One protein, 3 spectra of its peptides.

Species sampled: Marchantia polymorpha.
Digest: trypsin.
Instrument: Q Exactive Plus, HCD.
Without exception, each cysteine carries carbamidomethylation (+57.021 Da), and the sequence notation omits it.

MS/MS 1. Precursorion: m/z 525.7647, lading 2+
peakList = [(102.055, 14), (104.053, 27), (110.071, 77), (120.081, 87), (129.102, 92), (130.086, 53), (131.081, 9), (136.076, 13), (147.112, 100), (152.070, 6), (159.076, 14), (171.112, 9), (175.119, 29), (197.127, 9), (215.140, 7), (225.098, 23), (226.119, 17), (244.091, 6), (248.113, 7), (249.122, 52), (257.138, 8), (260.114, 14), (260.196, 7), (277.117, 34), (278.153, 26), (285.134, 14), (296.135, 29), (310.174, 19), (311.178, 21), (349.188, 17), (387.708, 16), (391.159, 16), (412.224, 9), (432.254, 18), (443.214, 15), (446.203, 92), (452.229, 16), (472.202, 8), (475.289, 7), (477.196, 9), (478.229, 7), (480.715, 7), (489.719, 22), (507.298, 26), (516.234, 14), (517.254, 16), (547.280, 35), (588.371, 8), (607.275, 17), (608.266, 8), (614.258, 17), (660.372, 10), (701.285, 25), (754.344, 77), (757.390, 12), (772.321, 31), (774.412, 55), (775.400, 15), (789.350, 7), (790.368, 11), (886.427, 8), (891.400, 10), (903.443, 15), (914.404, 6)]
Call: FENIDKER
Certainty: near certain
Alternatives: none found
Peak annotations:
- E immonium, 102.055
- F immonium, 120.081
- y1, 175.119
- a2, 249.122
- b2, 277.117
- y6(2+), 387.708
- b3, 391.159
- y3, 432.254
- y7(2+), 452.229
- internal ENID, 472.202
- parent-17(2+), 517.254
- y4, 547.280
- y5, 660.372
- y6-17, 757.390
- y6, 774.412
- y7-17, 886.427
- y7, 903.443

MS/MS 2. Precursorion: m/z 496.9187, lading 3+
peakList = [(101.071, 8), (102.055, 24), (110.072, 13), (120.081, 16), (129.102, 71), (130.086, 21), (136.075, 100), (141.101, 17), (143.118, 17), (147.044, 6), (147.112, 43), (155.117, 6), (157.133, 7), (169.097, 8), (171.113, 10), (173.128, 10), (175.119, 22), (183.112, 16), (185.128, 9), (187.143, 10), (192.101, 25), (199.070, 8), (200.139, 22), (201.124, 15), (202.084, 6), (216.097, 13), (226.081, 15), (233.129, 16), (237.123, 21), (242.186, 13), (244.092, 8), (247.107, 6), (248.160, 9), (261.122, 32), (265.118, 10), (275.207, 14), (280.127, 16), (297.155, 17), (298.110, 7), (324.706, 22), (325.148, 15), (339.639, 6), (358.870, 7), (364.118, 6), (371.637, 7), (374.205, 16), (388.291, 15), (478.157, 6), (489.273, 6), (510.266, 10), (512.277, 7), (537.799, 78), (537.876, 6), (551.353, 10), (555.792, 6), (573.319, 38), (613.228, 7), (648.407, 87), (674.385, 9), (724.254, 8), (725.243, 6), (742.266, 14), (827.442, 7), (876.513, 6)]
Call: YTNSM[+15.9949]EVPYLKK
Certainty: near certain
Alternatives: none found
Peak annotations:
- E immonium, 102.055
- y1-18, 129.102
- y1-17, 130.086
- Y immonium, 136.075
- y1, 147.112
- a2, 237.123
- b2-18, 247.107
- b2, 265.118
- y2, 275.207
- y5(2+), 324.706
- internal SM[+15.9949]E, 364.118
- internal PYL, 374.205
- y3, 388.291
- internal NSM[+15.9949]E, 478.157
- y8(2+), 512.277
- y4, 551.353
- y9(2+), 555.792
- b5, 613.228
- y5, 648.407
- b6-18, 724.254
- b6-17, 725.243
- b6, 742.266
- y7, 876.513

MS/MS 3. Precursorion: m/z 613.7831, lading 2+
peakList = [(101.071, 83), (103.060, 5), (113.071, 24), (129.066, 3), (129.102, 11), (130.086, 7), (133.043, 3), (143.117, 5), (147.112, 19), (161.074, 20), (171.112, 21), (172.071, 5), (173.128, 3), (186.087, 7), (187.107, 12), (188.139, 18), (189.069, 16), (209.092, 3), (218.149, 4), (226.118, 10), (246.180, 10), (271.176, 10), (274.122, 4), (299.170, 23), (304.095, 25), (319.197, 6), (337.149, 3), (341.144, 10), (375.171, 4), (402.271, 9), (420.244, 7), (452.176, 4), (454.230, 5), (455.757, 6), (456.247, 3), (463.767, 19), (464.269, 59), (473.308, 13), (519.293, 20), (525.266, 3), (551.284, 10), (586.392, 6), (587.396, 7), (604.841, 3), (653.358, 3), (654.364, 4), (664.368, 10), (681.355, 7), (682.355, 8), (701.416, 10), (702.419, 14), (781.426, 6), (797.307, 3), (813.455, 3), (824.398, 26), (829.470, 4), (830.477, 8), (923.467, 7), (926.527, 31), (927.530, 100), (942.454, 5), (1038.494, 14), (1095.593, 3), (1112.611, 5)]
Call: GMDVCIMTTAK
Certainty: near certain
Alternatives: none found
Peak annotations:
- y1-18, 129.102
- y1-17, 130.086
- C(cam) immonium, 133.043
- y1, 147.112
- a2, 161.074
- b2, 189.069
- y2, 218.149
- b3, 304.095
- y3, 319.197
- y4, 420.244
- y5, 551.284
- y6, 664.368
- y7, 824.398
- y8, 923.467
- y9, 1038.494

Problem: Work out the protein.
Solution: Large ribosomal subunit protein uL5c (AXG93_3256s1100, A0A176VLP2).

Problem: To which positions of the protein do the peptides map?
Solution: YTNSMEVPYLKK (106-117), FENIDKER (227-234), GMDVCIMTTAK (235-245).

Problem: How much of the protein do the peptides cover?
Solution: 31 of 287 residues, which is 11%.